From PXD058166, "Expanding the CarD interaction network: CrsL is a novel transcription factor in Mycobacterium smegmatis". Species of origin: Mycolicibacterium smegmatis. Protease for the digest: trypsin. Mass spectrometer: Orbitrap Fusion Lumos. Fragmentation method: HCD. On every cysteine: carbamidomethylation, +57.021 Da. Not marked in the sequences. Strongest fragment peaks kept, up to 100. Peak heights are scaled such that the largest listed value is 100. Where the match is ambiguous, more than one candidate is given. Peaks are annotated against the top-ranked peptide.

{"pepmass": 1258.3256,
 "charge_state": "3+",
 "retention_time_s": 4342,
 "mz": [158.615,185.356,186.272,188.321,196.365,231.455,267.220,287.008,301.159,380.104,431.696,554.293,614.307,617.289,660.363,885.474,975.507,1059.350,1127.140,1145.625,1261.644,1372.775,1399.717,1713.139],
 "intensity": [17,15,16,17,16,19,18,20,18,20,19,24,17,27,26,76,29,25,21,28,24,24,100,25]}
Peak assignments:
mz,ion
660.363,y6
885.474,y9
1145.625,y11
1399.717,y28++
975.507,b9
Candidates:
1. ITFSGLENLPATGGAVVAINHTSYVDFLPAGLAATER (confidence 0.60)
Neutral mass: 3771.955 Da